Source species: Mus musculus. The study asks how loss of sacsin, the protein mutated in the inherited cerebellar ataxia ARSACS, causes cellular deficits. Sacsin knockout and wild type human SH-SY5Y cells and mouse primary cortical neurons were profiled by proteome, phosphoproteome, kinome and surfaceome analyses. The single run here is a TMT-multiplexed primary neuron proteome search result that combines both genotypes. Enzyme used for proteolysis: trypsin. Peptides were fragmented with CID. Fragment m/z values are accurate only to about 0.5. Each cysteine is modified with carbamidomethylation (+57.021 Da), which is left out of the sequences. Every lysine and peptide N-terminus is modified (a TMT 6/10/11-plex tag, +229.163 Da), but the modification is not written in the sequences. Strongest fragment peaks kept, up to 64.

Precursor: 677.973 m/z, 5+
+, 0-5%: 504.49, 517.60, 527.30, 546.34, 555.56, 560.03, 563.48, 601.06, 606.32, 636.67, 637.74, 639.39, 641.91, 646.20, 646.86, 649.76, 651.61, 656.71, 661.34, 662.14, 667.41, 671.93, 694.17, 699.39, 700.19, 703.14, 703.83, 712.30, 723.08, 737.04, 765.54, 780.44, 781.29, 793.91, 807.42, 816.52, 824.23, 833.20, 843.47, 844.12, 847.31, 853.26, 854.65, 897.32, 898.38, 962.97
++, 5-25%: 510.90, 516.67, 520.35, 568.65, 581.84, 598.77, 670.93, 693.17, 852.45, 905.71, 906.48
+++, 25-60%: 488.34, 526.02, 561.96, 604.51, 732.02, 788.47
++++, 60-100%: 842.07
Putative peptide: AVVHAVDGIAENGIQPLSSSEVDELIHK
How sure: good, 90%
Also possible: nothing close
Molecular formula: C143[13C]8H247N37[15N]2O48
Calculated monoisotopic mass: 3384.8295 Da
Bonds covered: 4 of 27
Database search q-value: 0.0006
Observed mass: 3384.829 Da
Residues the ladder does not order: A1-A10, E11-G13, P16-K28
Assignments: 842.07 y(13)^2 | 906.48 y(14)^2 | 604.51 y(14)^3 | 581.84 b(10)^2 | 732.02 b(13)^2 | 788.47 b(14)^2 | 852.45 b(15)^2